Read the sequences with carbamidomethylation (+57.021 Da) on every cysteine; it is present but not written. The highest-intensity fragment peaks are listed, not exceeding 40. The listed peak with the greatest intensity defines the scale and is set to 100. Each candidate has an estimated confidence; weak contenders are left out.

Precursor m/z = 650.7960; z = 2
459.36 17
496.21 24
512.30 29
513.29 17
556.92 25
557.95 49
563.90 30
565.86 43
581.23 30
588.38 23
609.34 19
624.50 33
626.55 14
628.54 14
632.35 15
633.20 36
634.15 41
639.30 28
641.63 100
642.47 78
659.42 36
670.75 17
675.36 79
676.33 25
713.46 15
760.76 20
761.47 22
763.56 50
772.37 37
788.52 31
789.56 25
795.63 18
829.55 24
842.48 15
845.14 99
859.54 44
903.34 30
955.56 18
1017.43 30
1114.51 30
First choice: WPNDIYYSDK (prob. 99%)
Modified residues: none
Elemental formula: C61H81N13O19
Theoretical neutral mass: 1299.5772 Da
Precursor mass error: +0.2 ppm
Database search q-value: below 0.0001
Annotation: b4-17 (496.21), y4 (512.30), y9(2+) (557.95), b5-17 (609.34), p-18(2+) (641.63), y5 (675.36), y5 isotope (676.33), y6 (788.52), y7 (903.34), y8 (1017.43), y9 (1114.51)

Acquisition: The sample was taken from Magallana gigas. Experimental condition: material: gill mitochondria; extract: phosphoprotein-enriched mitochondrial proteins. Proteolytic enzyme: trypsin. Expect fragment mass errors of up to 0.5 m/z.